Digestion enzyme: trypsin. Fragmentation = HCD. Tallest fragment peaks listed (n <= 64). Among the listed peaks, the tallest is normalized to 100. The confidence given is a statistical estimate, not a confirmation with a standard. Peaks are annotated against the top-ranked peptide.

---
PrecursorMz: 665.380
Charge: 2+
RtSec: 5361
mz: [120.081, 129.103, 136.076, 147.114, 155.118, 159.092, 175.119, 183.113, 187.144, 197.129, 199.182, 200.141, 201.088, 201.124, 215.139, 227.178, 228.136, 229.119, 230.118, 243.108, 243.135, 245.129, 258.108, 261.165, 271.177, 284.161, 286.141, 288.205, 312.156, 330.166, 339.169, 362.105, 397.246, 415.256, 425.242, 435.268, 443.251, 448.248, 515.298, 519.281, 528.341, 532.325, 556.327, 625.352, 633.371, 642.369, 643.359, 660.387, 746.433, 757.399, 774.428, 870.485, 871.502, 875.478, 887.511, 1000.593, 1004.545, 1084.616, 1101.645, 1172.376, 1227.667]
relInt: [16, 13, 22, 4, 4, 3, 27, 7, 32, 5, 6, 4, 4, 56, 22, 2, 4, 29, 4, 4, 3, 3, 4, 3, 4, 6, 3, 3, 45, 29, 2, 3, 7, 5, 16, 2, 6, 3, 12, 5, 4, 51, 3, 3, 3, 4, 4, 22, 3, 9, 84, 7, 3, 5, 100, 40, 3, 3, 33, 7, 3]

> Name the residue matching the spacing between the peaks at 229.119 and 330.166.
The spacing comes out at 101.047. That corresponds to threonine (T), residue mass 101.048.

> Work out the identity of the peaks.
Imm-F = 120.08, y1 = 175.12, internal-LT-CO = 187.14, internal-LT-H2O = 197.13, internal-LL-CO = 199.18, internal-LN-CO = 200.14, a2 = 201.12, internal-LT = 215.14, internal-LL = 227.18, internal-LN = 228.14, b2 = 229.12, internal-NQ = 243.11, internal-PF = 245.13, y2-NH3 = 271.18, y2 = 288.21, b3-H2O = 312.16, b3 = 330.17, a4 = 415.26, b4-H2O = 425.24, y3 = 435.27, b4 = 443.25, y4-NH3 = 515.30, y4 = 532.33, y5-NH3 = 643.36, y5 = 660.39, y6-NH3 = 757.40, y6 = 774.43, y7-NH3 = 870.49, y7 = 887.51, y8 = 1000.59, y9-NH3 = 1084.62, y9 = 1101.65

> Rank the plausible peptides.
N(deam)LTLLNQPFIR [secure]

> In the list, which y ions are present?
y1, y2, y3, y4, y5, y6, y7, y8 and y9.

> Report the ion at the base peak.
The peak at m/z 887.511 comes from y7, that is, the last 7 residues (LNQPFIR), charge 1+.